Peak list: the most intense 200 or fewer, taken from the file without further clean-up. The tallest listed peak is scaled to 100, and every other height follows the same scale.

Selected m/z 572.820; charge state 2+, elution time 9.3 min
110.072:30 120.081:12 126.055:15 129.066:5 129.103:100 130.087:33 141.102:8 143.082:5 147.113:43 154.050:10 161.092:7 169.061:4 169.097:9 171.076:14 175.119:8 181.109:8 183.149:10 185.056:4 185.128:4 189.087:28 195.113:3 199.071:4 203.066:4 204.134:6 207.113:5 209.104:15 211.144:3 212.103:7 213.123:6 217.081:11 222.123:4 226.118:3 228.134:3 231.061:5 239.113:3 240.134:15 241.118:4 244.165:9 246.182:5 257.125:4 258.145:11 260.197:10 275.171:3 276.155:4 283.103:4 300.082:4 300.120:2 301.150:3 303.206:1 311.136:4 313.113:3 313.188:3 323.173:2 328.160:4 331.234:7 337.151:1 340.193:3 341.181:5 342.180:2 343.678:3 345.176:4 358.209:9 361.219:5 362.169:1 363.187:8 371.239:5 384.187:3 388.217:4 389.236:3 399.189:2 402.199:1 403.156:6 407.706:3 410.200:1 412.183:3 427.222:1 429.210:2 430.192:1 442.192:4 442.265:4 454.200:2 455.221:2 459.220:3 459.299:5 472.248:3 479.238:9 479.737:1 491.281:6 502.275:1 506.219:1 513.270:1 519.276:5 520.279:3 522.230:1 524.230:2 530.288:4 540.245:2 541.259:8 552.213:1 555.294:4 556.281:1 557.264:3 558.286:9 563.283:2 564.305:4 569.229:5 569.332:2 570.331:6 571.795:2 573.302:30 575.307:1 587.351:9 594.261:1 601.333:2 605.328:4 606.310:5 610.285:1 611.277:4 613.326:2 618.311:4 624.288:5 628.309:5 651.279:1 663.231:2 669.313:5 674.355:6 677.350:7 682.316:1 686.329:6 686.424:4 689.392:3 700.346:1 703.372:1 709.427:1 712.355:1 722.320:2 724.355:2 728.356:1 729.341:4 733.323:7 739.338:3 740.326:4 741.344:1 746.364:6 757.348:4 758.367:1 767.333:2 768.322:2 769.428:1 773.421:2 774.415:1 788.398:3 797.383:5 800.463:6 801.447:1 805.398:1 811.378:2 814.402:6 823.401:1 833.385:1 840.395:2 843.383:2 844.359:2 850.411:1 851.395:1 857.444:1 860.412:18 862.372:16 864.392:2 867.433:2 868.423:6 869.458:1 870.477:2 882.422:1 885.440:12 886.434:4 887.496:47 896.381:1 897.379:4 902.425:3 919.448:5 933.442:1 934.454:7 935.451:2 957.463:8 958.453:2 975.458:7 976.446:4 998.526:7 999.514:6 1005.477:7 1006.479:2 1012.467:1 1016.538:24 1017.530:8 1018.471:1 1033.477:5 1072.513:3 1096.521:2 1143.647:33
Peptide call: KESNVQQALK
Estimated confidence: 99%
Elemental formula: C48H85N15O17
Calculated mass: 1143.6248 Da
Matched intensity: 36%
Bonds covered: 9 of 9
Protein: Dehydrogenase/reductase SDR family member 4 (LOC100577607, A0A7M7MPR1)
Protein positions: 63-72
Taxon: Apis mellifera
Interpreted peaks:
  147.113 y1
  260.197 y2
  331.234 y3
  587.351 y5
  686.424 y6
  800.463 y7
  887.496 y8
  1016.538 y9
  258.145 b2
  345.176 b3
  459.220 b4
  558.286 b5
  343.678 b6²⁺
  814.402 b7
  407.706 b7²⁺
  885.440 b8
  998.526 b9
  129.103 y1-H2O
  130.087 y1-NH3
  442.265 y4-NH3
  570.331 y5-NH3
  870.477 y8-NH3
  999.514 y9-NH3
  240.134 b2-H2O
  241.118 b2-NH3
  442.192 b4-NH3
  541.259 b5-NH3
  797.383 b7-NH3
  399.189 b7-NH3²⁺
  867.433 b8-H2O
  868.423 b8-NH3
  857.444 a8
  564.305 precursor-NH3²⁺
  301.150 internal SNV
  313.188 internal QAL
  328.160 internal QQA
  342.180 internal NVQ
  429.210 internal SNVQ
  430.192 internal ESNV
Probably mixed in: TSPNQNDIEK (2+, m/z 573.28): b2 189.087, y2 276.155, y5 618.311, y6 746.364, y7 860.412, y8 957.463

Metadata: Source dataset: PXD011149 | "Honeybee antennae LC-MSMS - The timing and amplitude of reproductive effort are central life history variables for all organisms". Sampled organism(s): Apis mellifera. Proteins were digested with trypsin. Note that the instrument was Q Exactive.